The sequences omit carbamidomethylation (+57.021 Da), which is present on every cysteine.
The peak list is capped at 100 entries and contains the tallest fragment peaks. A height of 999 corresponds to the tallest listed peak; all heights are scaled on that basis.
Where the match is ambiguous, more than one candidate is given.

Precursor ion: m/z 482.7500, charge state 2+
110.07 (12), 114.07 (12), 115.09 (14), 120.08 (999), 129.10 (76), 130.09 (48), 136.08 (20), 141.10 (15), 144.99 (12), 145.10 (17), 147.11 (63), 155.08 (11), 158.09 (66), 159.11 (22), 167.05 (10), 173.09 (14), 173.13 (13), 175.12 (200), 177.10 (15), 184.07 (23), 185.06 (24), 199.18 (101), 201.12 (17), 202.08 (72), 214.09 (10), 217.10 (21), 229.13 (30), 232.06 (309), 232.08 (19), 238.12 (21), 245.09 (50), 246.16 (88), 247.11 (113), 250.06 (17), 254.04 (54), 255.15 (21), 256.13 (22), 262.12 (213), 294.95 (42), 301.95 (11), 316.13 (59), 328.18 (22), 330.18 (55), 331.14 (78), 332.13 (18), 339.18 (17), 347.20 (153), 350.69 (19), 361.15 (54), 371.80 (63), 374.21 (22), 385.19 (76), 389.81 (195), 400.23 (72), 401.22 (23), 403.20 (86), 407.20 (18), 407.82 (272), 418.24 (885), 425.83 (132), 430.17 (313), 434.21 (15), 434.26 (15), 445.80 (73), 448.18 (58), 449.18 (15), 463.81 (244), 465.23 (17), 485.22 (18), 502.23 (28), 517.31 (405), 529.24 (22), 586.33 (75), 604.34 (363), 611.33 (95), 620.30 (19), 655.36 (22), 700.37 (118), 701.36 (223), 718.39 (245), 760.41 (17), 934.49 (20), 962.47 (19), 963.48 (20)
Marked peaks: 120.08 = imm(F) | 418.24 = y_4 | 517.31 = y_5 | 604.34 = y_6 | 430.17 = b_4-H2O | 718.39 = y_7 | 701.36 = y_7-NH3 | 262.12 = internal FN | 175.12 = y_1 | 347.20 = y_3 | 700.37 = y_7-H2O | 247.11 = b_2 | 246.16 = y_2 | 586.33 = y_6-H2O | 202.08 = internal NS | 400.23 = y_4-H2O | 158.09 = y_1-NH3 | 448.18 = b_4 | 330.18 = y_3-NH3 | 361.15 = b_3 | 229.13 = y_2-NH3 | 184.07 = internal NS-H2O | 401.22 = y_4-NH3 | 529.24 = b_5-H2O | 350.69 = y_7-H2O 2+ | 145.10 = internal AT-CO | 173.09 = internal AT | 155.08 = internal AT-H2O
Possible identities:
1) [Acetyl]-GFNSVATAR, probability 0.90
Calculated mass: 963.4774 Da | Precursor mass error: +8.3 ppm | Organism: Homo sapiens | Neutral mass: 963.485 Da | Order taken from the database: G1-F2

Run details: organism=Homo sapiens. Cleaved with trypsin. Spectra were acquired by HCD fragmentation.